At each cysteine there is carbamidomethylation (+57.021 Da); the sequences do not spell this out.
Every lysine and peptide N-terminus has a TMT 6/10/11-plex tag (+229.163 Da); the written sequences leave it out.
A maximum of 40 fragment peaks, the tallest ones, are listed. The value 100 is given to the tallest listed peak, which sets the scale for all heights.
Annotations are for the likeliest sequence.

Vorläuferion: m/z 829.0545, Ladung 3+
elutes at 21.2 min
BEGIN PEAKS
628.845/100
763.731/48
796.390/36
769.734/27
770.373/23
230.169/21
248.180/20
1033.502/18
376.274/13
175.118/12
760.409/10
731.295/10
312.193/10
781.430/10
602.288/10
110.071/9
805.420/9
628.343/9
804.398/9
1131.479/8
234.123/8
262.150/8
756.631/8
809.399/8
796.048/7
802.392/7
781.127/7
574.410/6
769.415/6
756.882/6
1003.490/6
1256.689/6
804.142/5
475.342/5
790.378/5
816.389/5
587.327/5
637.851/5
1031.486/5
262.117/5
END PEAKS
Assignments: 175.118 is y1 +R; 262.150 is y2 +S; 602.288 is y5 +PNE; 770.373 is y7 +PA; 1131.479 is y10 +PPS(ph); 816.389 is b6; 587.327 is b7++ +K; 1033.502 is y10-H3PO4; 1256.689 is b8-H3PO4; 628.845 is b8-H3PO4++; 809.399 is b11-H3PO4++; 796.390 is precursor-H3PO4+++; 230.169 is intact tag
Matches:
- AEGAEEKT(ph)PPS(ph)PAPNESR [strong, 90%]
Modifications: phosphorylation on T8 and phosphorylation on S11 | Elemental formula: C93[13C]8H165N25[15N]2O41P2 | Monoisotopic mass: 2484.1341 Da | Explained intensity: 48% | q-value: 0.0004 | From protein: Metastasis-associated protein MTA3 isoform X1 (mta3, A0AC58GUE7) | Position in protein: 422-439 | Species: Danio rerio | Precursor neutral mass: 2484.142 Da

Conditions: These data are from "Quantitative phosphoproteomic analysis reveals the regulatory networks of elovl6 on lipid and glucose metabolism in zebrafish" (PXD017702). Sample organism: Danio rerio. The sample: material: liver; extract: IMAC phosphopeptide enrichment; tmt mix: wild type and elovl6 knockout livers. Digestion: trypsin. Which instrument and fragmentation? Q Exactive Plus and HCD.